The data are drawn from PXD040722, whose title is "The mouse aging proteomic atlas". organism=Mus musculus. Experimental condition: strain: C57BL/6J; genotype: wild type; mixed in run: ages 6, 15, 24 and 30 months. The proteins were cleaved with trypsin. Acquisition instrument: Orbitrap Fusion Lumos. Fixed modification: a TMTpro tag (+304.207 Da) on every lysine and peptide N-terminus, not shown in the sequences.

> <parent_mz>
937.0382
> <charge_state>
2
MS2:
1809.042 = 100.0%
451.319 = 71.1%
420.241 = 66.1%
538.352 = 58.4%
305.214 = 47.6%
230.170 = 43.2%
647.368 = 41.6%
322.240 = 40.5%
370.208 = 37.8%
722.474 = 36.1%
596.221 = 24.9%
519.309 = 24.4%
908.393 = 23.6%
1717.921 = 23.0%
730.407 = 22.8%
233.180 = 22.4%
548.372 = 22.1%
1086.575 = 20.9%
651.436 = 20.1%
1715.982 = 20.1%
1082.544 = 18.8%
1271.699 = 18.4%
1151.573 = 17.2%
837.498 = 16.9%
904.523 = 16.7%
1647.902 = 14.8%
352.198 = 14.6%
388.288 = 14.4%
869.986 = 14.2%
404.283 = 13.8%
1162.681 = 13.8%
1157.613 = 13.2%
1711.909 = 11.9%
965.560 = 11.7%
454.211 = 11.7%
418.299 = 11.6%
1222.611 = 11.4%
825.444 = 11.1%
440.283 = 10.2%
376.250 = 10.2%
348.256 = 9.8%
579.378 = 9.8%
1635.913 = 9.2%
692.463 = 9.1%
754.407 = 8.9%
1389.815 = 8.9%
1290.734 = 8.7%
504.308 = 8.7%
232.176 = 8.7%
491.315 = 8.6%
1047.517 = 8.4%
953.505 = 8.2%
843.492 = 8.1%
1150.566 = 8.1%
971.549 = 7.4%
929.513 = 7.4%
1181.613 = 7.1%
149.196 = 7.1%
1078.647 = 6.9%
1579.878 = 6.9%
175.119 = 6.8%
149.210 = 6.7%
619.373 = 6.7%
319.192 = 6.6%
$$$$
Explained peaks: 451.319 [y1 +K], 579.378 [y2 +Q], 692.463 [y3 +L], 376.250 [b1 +A], 504.308 [b2 +Q], 754.407 [b4 +SY], 825.444 [b5 +A], 953.505 [b6 +Q], 1082.544 [b7 +E], 1181.613 [b8 +V], 348.256 [a1], 305.214 [intact tag]
Top hit: AQSYAQEVLQK (prob. 90%)
Theoretical neutral mass: 1872.0602 Da
Error: +0.9 ppm
Bonds covered: 9 of 10
Protein: Lactosylceramide alpha-2,3-sialyltransferase (St3gal5, O88829)
Residues: 107-117
Order taken from the database: S3-Y4